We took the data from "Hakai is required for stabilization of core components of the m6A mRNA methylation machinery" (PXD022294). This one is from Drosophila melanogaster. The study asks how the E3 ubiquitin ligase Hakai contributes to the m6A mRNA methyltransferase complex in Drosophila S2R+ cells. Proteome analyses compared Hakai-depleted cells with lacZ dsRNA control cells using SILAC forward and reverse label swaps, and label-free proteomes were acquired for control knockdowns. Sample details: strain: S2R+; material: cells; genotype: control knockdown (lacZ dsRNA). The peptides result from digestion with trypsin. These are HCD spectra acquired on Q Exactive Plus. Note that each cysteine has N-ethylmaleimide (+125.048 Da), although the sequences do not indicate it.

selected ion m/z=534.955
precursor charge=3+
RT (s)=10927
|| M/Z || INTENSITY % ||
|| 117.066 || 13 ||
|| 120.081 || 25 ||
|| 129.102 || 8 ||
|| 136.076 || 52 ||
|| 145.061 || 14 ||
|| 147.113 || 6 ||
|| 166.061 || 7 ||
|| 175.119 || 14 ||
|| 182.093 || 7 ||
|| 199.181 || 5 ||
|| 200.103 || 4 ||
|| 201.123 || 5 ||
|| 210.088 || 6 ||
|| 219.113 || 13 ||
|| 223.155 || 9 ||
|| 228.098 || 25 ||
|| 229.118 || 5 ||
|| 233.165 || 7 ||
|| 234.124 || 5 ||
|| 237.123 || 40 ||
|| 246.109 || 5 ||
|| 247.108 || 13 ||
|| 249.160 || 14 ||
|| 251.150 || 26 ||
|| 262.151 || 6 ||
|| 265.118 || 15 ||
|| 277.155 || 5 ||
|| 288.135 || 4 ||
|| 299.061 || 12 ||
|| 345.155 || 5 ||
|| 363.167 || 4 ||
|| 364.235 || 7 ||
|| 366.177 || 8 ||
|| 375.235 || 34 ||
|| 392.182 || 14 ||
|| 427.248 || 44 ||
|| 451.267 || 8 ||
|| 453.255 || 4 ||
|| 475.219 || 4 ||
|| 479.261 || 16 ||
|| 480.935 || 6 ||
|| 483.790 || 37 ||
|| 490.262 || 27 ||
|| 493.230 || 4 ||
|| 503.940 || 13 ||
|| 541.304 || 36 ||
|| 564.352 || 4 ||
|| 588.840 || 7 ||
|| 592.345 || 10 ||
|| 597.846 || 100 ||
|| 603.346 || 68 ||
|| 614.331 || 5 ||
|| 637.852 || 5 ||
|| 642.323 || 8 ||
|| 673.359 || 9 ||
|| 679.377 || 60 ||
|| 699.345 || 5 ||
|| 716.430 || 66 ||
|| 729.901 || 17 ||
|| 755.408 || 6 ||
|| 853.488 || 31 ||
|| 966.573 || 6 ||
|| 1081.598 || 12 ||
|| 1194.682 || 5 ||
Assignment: GSTYLDLHILDISR - 0.99
Modified residues: none
Chemical formula: C71H115N19O23
Source protein: RE39339p (Pdpr, Q8MQN6)
Species: Drosophila melanogaster
Neutral mass: 1601.843 Da
Annotation: a2 at 117.066; Y immonium at 136.076; b2 at 145.061; y1 at 175.119; internal IS at 201.123; internal LH-CO at 223.155; b3-H2O at 228.098; internal LD at 229.118; y4-NH3²⁺ at 237.123; b3 at 246.109; internal TY-H2O at 247.108; internal YL-CO at 249.160; internal LH at 251.150; y2 at 262.151; internal TY at 265.118; internal YL at 277.155; internal LHI at 364.235; internal DLH at 366.177; y3 at 375.235; internal YLD at 392.182; y7²⁺ at 427.248; y11³⁺ at 453.255; internal LDLH at 479.261; y8²⁺ at 483.790; y4 at 490.262; internal TYLD at 493.230; y9²⁺ at 541.304; y10-H2O²⁺ at 588.840; y10²⁺ at 597.846; y5 at 603.346; y11²⁺ at 679.377; y6 at 716.430; y12²⁺ at 729.901; y7 at 853.488; y8 at 966.573; y9 at 1081.598; y10 at 1194.682